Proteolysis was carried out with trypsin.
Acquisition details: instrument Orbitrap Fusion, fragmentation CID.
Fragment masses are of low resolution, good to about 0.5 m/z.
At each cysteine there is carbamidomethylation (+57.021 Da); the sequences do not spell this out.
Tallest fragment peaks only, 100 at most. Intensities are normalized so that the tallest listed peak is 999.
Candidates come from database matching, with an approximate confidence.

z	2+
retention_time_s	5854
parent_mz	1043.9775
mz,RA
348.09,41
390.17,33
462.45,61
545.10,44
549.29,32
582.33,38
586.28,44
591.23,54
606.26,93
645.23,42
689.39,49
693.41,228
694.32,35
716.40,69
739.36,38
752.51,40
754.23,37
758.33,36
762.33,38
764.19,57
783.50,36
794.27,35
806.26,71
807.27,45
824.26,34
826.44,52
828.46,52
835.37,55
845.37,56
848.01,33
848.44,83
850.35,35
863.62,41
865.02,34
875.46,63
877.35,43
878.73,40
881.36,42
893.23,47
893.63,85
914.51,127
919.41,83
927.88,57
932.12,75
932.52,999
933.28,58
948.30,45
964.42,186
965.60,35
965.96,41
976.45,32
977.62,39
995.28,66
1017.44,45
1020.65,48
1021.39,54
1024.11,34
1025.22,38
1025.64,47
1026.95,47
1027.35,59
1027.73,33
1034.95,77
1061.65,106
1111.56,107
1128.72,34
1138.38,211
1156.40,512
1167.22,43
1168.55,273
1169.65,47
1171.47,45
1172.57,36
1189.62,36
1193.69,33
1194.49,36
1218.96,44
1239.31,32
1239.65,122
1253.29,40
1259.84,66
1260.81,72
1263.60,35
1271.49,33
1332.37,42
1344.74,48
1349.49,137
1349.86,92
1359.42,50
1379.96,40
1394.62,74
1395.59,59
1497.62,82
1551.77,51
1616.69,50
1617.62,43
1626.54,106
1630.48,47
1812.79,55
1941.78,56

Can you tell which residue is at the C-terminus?
Lysine, K.

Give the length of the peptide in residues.
The peptide has 20 residues.

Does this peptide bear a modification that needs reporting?
No, nothing to report.

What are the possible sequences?
GVSQVDDFAGFASLSSEDQK
P(correct): 99%
Close rivals: none in contention

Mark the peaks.
390.17 y3 | 606.26 y5 | 693.41 y6 | 806.26 y7 | 964.42 y9 | 1111.56 y10 | 1168.55 y11 | 1239.65 y12 | 1616.69 y15 | 965.96 y18^2+ | 586.28 b6 | 848.44 b8 | 919.41 b9 | 976.45 b10 | 1194.49 b12 | 1394.62 b14 | 1812.79 b18 | 875.46 y8-H2O | 1263.60 b13-H2O | 1551.77 b16-NH3 | 1034.95 p-H2O^2+ | 694.32 y6 13C | 807.27 y7 13C | 965.60 y9 13C | 1169.65 y11 13C | 1395.59 b14 13C | 1617.62 y15 13C